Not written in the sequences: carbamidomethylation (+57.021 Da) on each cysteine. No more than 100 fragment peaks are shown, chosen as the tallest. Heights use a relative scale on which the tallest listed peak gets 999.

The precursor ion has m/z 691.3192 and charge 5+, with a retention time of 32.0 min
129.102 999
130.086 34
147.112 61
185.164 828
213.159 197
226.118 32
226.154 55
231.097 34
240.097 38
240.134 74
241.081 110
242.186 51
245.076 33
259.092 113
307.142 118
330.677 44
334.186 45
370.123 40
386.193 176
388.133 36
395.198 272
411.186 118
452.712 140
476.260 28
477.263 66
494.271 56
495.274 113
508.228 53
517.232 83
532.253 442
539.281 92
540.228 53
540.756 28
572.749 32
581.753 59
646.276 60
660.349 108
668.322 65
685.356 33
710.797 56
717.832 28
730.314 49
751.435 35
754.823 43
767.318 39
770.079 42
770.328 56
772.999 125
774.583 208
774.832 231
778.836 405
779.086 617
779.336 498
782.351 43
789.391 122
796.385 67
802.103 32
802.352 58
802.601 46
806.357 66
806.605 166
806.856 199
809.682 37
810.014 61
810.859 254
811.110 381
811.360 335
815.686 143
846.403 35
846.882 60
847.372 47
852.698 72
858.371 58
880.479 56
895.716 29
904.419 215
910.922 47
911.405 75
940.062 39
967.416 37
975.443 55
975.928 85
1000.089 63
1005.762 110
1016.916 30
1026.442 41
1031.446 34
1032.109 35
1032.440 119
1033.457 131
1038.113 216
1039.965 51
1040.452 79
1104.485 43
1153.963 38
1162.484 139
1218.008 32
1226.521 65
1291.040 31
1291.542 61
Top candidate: VIKPPTDEQQQRPQEEEEEEEDEKPQCK - confident
Modified residues: only the fixed ones
Formula: C142H226N40O58S
Monoisotopic mass: 3451.5685 Da
Intensity explained: 46%
Cleavages seen: 19 of 27
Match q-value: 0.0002
From protein: Glycinin G1 (GY1, P04776)
Protein positions: 264-291
Precursor neutral mass: 3451.560 Da
Termini: one end was not made by the enzyme
Fragment matches:
129.102 y1-H2O
130.086 y1-NH3
147.112 y1
185.164 a2
213.159 b2
307.142 y2
330.677 y5++
370.123 int(EEE-H2O)
386.193 y6-H2O++
388.133 int(EEE)
395.198 y6++
411.186 int(PPTD)
452.712 y7++
508.228 y8-H2O++
517.232 y8++
532.253 y4
540.228 int(PPTDE)
572.749 y9-H2O++
581.753 y9++
646.276 y10++
660.349 y5
710.797 y11++
730.314 y17+++
751.435 b7
772.999 y18+++
789.391 y6
815.686 y19+++
858.371 y20+++
880.479 b8
904.419 y7
1005.762 y24+++
1016.916 y16++
1033.457 y8
1038.113 y25+++
1291.542 y10

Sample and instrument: Sample conditions: organism: Glycine max; material: soybean protein isolate; extract: alkaline extraction, acid precipitation, soluble at pH 7.2, ultrafiltration 3 kDa. Digested with trypsin. Instrument: Orbitrap Exploris 480 (fragmentation by HCD).